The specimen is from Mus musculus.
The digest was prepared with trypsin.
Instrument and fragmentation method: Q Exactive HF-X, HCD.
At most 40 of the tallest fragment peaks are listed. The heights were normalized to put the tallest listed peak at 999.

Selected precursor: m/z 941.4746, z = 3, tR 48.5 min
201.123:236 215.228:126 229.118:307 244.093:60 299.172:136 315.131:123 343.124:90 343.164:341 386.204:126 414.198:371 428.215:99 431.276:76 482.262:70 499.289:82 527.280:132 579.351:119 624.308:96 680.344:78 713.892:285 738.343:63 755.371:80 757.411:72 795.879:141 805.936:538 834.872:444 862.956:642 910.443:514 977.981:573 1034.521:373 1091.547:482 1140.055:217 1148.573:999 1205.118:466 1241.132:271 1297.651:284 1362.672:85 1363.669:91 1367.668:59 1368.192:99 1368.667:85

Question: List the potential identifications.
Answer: VENALNNLDDNPSPGDRQSLLEKQR [99%]

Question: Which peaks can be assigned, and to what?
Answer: y3+ 431.276, y9++ 579.351, y12++ 713.892, y13++ 757.411, y14++ 805.936, y15++ 862.956, y17++ 977.981, y18++ 1034.521, y19++ 1091.547, y20++ 1148.573, y21++ 1205.118, y23++ 1297.651, b2+ 229.118, b3+ 343.164, b4+ 414.198, b5+ 527.280, b7+ 755.371, y20-NH3++ 1140.055, b6-NH3+ 624.308, b7-NH3+ 738.343, a2+ 201.123, a4+ 386.204, a5+ 499.289, EN internal 244.093, NAL internal 299.172, ENA internal 315.131, ENAL internal 428.215

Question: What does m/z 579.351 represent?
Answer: At m/z 579.351: y9++, corresponding to the last 9 residues (RQSLLEKQR), charge 2+.

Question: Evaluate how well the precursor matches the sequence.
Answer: Theoretical m/z 941.4724; mass error +2.3 ppm.

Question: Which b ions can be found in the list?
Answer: b2, b3, b4, b5 and b7.